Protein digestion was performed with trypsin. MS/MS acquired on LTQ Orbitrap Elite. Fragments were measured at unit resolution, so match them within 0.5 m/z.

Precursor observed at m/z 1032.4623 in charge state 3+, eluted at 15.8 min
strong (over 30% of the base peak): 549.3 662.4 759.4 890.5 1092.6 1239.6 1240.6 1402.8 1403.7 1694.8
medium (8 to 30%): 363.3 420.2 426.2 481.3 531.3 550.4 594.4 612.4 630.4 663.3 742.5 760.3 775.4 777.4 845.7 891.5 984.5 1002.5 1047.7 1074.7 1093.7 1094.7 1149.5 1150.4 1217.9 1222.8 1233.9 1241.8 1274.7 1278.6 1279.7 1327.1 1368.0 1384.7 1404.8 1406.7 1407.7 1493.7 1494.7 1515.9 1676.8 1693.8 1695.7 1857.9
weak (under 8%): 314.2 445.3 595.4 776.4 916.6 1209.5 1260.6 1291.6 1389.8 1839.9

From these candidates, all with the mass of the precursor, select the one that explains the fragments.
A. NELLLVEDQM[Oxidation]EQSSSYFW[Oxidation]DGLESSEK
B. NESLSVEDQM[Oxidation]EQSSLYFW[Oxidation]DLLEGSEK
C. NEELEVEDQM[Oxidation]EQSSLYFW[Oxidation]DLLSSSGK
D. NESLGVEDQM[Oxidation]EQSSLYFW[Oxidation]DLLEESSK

The answer is NESLSVEDQM[Oxidation]EQSSLYFW[Oxidation]DLLEGSEK, option B.

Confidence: fairly high, 90%
Peak identities:
ion	m/z
y_3+	363.3
y_4+	420.2
y_5+	549.3
y_6+	662.4
y_7+	775.4
y_8+	890.5
y_9+	1092.6
y_10+	1239.6
y_11+	1402.8
y_12+	1515.9
y_14++	845.7
y_17++	1047.7
y_20++	1233.9
y_22++	1327.1
b_5+	531.3
b_6+	630.4
b_7+	759.4
b_9+	1002.5
b_10+	1149.5
b_11+	1278.6
b_12+	1406.7
b_13+	1493.7
b_15+	1693.8
b_20++	1217.9
y_11-H2O+	1384.7
b_3-NH3+	314.2
b_4-H2O+	426.2
b_6-H2O+	612.4
b_7-NH3+	742.5
b_9-H2O+	984.5
b_11-H2O+	1260.6
b_12-NH3+	1389.8
b_16-NH3+	1839.9
y_5+ M+1	550.4
y_6+ M+1	663.3
b_7+ M+1	760.3
y_7+ M+1	776.4
y_8+ M+1	891.5
y_9+ M+1	1093.7
b_10+ M+1	1150.4
y_11+ M+1	1403.7
b_12+ M+1	1407.7
b_13+ M+1	1494.7